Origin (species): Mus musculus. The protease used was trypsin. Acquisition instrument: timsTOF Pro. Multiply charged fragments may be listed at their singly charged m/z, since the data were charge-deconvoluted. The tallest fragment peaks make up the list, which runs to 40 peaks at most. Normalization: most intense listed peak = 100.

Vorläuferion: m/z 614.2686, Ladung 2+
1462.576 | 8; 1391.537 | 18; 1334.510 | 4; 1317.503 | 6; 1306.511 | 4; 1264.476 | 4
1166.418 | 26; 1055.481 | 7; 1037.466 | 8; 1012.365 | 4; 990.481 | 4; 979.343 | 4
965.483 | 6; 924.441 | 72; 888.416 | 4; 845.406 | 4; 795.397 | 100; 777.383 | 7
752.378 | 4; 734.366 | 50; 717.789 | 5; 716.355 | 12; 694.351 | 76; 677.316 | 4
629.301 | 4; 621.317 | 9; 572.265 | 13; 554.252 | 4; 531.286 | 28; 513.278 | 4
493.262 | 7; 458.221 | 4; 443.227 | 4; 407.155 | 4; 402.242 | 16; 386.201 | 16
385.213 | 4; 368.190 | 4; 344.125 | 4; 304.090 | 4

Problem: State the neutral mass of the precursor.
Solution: 1226.523 Da. Working: subtract the proton mass 1.00728 from the m/z, then multiply by 2.

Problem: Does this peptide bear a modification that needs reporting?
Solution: Negative.

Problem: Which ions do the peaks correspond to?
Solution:
y(3): 402.242
y(4): 531.286
y(5): 694.351
y(6): 795.397
y(7): 924.441
y(8): 1055.481
y(4)-H2O: 513.278
y(6)-H2O: 777.383
y(8)-H2O: 1037.466
int YEN: 407.155

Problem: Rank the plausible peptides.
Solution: {"GDMETYENIR": "99%"}

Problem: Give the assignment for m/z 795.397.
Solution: That peak, m/z 795.397, is y(6): the last 6 residues (TYENIR), charge 1+.